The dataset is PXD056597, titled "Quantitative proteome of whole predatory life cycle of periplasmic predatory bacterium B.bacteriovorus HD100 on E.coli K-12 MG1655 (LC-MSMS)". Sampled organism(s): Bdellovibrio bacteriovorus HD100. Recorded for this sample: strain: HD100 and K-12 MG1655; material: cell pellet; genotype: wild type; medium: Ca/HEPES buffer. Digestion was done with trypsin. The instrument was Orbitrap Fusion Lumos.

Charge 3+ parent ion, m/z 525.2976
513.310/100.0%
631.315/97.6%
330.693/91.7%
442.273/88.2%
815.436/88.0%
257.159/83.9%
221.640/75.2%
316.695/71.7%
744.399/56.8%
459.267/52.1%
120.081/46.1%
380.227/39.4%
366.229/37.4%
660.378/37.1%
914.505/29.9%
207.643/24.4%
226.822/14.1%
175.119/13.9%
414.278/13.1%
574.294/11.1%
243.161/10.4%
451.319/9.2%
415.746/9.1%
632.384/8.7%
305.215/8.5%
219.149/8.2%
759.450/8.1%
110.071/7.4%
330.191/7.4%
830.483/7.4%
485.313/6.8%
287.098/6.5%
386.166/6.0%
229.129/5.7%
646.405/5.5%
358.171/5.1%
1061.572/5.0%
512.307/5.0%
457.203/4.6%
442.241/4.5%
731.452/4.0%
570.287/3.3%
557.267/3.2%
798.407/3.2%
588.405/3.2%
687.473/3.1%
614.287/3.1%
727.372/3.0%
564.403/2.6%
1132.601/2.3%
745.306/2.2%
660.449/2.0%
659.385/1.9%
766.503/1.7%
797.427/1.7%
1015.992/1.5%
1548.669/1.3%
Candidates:
#1 [TMTpro]-HAFVAIGDNVAR, high
Elemental formula: C64[13C]7H113N19[15N]2O19; Explained intensity: 82%; Bonds covered: 9 of 11; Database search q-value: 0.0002; From protein: Putative acetyltransferase (Bd1699, Q6MMD6); Location: 63-74; Observed mass: 1572.871 Da; Residues the ladder does not order: N9-A11
Assigned peaks:
175.119: y1
459.267: y4
574.294: y5
631.315: y6
744.399: y7
815.436: y8
914.505: y9
1061.572: y10
1132.601: y11
442.273: b1
221.640: b1^2+
513.310: b2
257.159: b2^2+
660.378: b3
330.693: b3^2+
759.450: b4
380.227: b4^2+
830.483: b5
415.746: b5^2+
229.129: y2-NH3
442.241: y4-NH3
557.267: y5-NH3
614.287: y6-NH3
727.372: y7-NH3
797.427: y8-H2O
798.407: y8-NH3
414.278: a1
485.313: a2
632.384: a3
731.452: a4
287.098: internal GDN
386.166: internal GDNV
110.071: immonium H
120.081: immonium F
305.215: cleaved tag